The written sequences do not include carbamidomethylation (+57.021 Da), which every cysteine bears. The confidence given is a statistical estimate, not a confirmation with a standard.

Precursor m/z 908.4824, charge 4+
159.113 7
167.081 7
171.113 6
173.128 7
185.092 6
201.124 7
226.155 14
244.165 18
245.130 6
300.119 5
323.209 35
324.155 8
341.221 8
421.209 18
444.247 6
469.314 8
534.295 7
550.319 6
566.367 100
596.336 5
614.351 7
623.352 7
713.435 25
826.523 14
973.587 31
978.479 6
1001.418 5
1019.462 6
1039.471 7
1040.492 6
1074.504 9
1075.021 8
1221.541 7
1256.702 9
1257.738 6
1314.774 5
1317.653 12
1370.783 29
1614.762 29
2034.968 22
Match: VDKTVAPSTCSKPT[Dehydrated]CPPPELLGGPSVFIFPPKPK - 0.10; VDKTVAPST[Dehydrated]CSKPTCPPPELLGGPSVFIFPPKPK - 0.10; VDKTVAPSTCS[Dehydrated]KPTCPPPELLGGPSVFIFPPKPK - 0.10; VDKTVAPS[Dehydrated]TCSKPTCPPPELLGGPSVFIFPPKPK - 0.10; other - 0.60
Localization is not certain.
Ion assignments (best match):
m/z 167.081: internal PS-H2O
m/z 171.113: internal VA
m/z 173.128: internal TV-CO
m/z 185.092: internal PS
m/z 201.124: internal TV
m/z 226.155: y2-H2O
m/z 244.165: y2
m/z 245.130: internal FP
m/z 323.209: internal PPK
m/z 324.155: internal PPE
m/z 341.221: internal LLGG
m/z 421.209: internal PPPE
m/z 444.247: b4
m/z 469.314: y4
m/z 534.295: internal PPPEL
m/z 566.367: y5
m/z 596.336: b6-H2O
m/z 614.351: b6
m/z 713.435: y6
m/z 826.523: y7
m/z 973.587: y8
m/z 1370.783: y13
m/z 1614.762: b15
m/z 2034.968: b19

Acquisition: Species in the dataset: Homo sapiens and Mus musculus. Experimental condition: material: spermatogonia cell line lysate; treatment: anti-WSB2 pull-down. Enzyme used for proteolysis: trypsin. Acquisition was done on Orbitrap Fusion Lumos. These are deconvoluted peaks, so an ion of higher charge, the precursor included, can appear at its 1+ m/z.